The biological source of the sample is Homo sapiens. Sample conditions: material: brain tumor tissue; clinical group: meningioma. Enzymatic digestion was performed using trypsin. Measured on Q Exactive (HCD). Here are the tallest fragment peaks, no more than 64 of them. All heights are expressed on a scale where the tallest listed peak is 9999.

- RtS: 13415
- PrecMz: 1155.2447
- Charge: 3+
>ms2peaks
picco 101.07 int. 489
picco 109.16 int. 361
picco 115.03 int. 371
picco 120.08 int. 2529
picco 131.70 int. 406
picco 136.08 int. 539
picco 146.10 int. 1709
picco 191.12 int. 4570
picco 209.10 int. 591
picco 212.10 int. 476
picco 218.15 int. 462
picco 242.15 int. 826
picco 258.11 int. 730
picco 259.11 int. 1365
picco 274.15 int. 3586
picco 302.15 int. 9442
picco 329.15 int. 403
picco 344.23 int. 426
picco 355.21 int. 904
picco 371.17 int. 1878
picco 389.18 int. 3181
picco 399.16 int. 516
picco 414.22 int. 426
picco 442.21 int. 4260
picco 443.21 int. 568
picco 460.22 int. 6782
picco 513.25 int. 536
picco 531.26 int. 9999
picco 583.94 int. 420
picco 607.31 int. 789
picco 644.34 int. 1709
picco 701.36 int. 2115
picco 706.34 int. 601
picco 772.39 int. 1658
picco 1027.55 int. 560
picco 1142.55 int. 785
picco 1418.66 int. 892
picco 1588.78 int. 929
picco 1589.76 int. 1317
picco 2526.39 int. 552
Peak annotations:
m/z 218.15: y2
m/z 355.21: y3
m/z 1027.55: y9
m/z 1142.55: y10
m/z 1418.66: y12
m/z 1588.78: y14
m/z 302.15: b2
m/z 389.18: b3
m/z 460.22: b4
m/z 531.26: b5
m/z 644.34: b6
m/z 701.36: b7
m/z 772.39: b8
m/z 371.17: b3-H2O
m/z 442.21: b4-H2O
m/z 513.25: b5-H2O
m/z 146.10: a1
m/z 274.15: a2
m/z 209.10: internal HA
m/z 242.15: internal LQ
m/z 258.11: internal QE
m/z 329.15: internal QEA
m/z 101.07: Imm-Q
m/z 120.08: Imm-F
m/z 136.08: Imm-Y
Interpretation: (+26.02)-FQSAAIGALQEASEAYLVGLFEDTNLC(+57.02)AIHAK [0.40]